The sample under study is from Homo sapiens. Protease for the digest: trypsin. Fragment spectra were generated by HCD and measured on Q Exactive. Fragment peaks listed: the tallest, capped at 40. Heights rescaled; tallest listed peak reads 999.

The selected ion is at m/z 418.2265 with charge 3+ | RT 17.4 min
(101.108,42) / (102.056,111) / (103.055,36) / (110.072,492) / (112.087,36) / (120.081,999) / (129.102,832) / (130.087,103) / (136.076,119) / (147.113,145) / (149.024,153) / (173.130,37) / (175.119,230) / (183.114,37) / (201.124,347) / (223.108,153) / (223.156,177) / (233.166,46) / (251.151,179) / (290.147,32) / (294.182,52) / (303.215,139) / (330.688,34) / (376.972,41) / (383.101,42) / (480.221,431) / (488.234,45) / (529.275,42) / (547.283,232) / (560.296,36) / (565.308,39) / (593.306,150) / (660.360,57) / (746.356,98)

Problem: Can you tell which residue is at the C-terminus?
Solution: Lysine, i.e. K.

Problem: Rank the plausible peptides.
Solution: HLNDLLEDRK
P(correct): 99%
Alternatives: none close

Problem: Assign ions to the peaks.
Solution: 101.108 (imm K) | 102.056 (imm E) | 110.072 (imm H) | 112.087 (imm R-NH3) | 129.102 (y1-H2O) | 130.087 (y1-NH3) | 147.113 (y1) | 223.156 (a2) | 251.151 (b2) | 303.215 (y2) | 330.688 (y5²⁺) | 480.221 (b4) | 529.275 (y4-H2O) | 547.283 (y4) | 565.308 (a5) | 593.306 (b5)

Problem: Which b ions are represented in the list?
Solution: b2, b4 and b5.

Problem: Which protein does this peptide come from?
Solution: Chromosome-associated kinesin KIF4A (KIF4A, O95239), residues 763 to 772; it is shared, with other genes numbering 1.